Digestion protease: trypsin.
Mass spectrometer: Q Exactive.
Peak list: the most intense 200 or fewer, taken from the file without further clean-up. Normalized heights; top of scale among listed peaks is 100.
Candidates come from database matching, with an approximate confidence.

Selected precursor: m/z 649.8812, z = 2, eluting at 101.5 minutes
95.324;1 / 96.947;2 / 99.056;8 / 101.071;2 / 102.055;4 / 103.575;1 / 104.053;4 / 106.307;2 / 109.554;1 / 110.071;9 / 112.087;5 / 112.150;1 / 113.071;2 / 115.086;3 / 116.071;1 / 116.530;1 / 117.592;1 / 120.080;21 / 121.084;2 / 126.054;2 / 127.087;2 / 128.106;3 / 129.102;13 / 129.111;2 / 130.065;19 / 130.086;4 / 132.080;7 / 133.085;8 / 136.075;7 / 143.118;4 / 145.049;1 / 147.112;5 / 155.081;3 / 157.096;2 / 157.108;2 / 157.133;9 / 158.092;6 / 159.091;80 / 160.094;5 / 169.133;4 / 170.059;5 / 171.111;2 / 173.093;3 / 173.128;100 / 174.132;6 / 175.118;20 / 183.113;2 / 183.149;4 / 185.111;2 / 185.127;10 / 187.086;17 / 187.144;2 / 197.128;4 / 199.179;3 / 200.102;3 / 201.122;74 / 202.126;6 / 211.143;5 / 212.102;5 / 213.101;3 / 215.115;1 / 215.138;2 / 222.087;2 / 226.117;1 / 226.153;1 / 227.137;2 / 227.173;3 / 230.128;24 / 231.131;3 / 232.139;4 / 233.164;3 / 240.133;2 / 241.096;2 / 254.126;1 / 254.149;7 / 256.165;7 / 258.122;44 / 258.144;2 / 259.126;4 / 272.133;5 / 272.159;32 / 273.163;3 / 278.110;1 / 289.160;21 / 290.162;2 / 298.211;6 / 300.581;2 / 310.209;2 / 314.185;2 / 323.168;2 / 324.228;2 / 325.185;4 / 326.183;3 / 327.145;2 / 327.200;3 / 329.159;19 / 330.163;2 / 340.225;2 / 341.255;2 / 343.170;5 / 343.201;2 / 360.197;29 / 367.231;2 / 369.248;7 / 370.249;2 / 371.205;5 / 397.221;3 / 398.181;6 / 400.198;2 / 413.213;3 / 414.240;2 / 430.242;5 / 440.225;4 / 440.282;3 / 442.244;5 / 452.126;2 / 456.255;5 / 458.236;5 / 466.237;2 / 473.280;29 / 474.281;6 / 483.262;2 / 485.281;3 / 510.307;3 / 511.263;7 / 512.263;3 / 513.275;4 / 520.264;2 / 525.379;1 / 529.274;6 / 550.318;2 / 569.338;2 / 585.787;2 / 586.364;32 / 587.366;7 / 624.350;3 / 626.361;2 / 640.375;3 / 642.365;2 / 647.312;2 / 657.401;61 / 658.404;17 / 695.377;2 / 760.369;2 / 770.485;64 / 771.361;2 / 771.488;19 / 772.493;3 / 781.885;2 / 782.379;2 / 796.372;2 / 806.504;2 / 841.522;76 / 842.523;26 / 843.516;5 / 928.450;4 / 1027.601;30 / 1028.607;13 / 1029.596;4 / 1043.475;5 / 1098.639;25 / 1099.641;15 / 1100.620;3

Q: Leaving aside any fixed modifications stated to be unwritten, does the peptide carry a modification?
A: None.

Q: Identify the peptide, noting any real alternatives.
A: SIAWALALLAGGR (confident)

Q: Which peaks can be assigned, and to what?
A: imm R-NH3 112.087, y1-H2O 157.108, internal-IA-CO 157.133, y1-NH3 158.092, imm W 159.091, imm W isotope 160.094, a2 173.128, a2 isotope 174.132, y1 175.118, b2-H2O 183.113, internal-IA 185.127, internal-LL-CO 199.179, b2 201.122, b2 isotope 202.126, y2-NH3 215.115, internal-LL 227.173, internal-AW-CO 230.128, internal-AW-CO isotope 231.131, y2 232.139, b3-H2O 254.149, internal-ALA 256.165, internal-AW 258.122, internal-AW isotope 259.126, y3-NH3 272.133, b3 272.159, b3 isotope 273.163, y3 289.160, y3 isotope 290.162, internal-LAL 298.211, internal-AWA 329.159, internal-AWA isotope 330.163, y4-NH3 343.170, y4 360.197, internal-ALAL 369.248, internal-ALAL isotope 370.249, internal-IAW 371.205, a4 430.242, b4-H2O 440.225, internal-IAWA 442.244, y5-NH3 456.255, b4 458.236, y5 473.280, y5 isotope 474.281, b5-H2O 511.263, b5-H2O isotope 512.263, b5 529.274, y6-NH3 569.338, y6 586.364, y6 isotope 587.366, b6-H2O 624.350, y7-NH3 640.375, y7 657.401, y7 isotope 658.404, y8 770.485, y8 isotope 771.488, y8 2nd isotope 772.493, y9 841.522, y9 isotope 842.523, y10 1027.601, y10 isotope 1028.607, y11 1098.639, y11 isotope 1099.641

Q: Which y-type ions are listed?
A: y1, y2, y3, y4, y5, y6, y7, y8, y9, y10 and y11.